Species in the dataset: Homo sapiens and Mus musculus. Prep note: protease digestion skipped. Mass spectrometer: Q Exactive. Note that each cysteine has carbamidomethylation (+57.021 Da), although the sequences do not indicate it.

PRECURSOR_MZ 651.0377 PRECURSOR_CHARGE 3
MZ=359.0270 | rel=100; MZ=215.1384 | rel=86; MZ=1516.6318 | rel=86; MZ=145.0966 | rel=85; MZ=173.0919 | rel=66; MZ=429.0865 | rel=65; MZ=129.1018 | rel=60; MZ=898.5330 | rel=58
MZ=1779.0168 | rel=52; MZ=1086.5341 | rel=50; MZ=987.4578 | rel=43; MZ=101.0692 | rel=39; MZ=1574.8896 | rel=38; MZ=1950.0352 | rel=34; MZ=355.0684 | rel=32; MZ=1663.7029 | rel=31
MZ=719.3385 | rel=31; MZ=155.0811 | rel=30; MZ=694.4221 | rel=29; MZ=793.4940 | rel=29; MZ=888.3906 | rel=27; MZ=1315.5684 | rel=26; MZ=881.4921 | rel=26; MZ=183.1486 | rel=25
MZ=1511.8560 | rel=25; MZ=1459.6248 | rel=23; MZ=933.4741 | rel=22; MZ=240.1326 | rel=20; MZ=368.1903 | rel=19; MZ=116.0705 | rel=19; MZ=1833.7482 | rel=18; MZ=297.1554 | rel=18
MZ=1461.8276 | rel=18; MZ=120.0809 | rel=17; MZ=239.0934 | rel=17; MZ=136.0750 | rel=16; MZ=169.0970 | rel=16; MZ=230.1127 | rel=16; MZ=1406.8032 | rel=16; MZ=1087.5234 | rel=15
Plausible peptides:
- TAGPIASAQKQPAGKVQIVS, 0.60
Neutral mass: 1950.091 Da
Marked peaks: 898.5330 is y_9 | 1511.8560 is y_15 | 1779.0168 is y_18 | 173.0919 is b_2 | 230.1127 is b_3 | 155.0811 is b_2-H2O | 145.0966 is a_2 | 297.1554 is int(QPA)